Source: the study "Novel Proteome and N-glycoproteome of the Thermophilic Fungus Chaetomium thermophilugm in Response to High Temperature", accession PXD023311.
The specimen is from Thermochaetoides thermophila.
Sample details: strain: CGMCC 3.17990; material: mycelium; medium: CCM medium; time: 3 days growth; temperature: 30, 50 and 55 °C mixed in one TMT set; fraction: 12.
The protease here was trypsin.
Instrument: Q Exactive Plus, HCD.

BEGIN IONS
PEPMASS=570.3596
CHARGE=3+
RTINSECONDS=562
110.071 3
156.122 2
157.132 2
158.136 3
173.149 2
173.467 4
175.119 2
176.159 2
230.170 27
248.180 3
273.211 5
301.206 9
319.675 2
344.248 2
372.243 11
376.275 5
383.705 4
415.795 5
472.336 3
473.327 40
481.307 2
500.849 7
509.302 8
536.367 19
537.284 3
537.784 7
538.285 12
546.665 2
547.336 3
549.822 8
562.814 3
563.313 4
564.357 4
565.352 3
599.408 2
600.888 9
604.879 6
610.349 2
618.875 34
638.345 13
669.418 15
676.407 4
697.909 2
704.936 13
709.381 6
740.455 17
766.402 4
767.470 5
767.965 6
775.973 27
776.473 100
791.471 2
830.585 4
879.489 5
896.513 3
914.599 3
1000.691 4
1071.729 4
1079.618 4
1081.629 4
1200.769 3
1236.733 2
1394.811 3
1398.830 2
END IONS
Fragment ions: {"376.275": "y1", "473.327": "y2", "830.585": "y3", "415.795": "y3++", "472.336": "y4++", "1000.691": "y5", "500.849": "y5++", "1071.729": "y6", "536.367": "y6++", "1200.769": "y7", "600.888": "y7++", "669.418": "y8++", "704.936": "y9++", "301.206": "b1", "372.243": "b2", "509.302": "b3", "638.345": "b4", "319.675": "b4++", "709.381": "b5", "766.402": "b6", "383.705": "b6++", "879.489": "b7", "1236.733": "b8", "618.875": "b8++", "273.211": "a1", "344.248": "a2", "481.307": "a3", "610.349": "a4", "564.357": "precursor-H2O+++", "599.408": "internal-AGLK[+229.1629]", "110.071": "imm(H)", "230.170": "tag ion"}
Call: [+229.1629]-AAHEAGLK[+229.1629]PK[+229.1629] (99%)
Mods: a TMT 6/10/11-plex tag on the N-terminus, a TMT 6/10/11-plex tag on K8 and a TMT 6/10/11-plex tag on K10 | Chemical formula: C69[13C]12H136N17[15N]3O19 | Mass error: -2.0 ppm | Intensity explained: 52% | Backbone bonds with an ion: 9 of 9 | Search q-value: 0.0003 | Species: Chaetomium thermophilum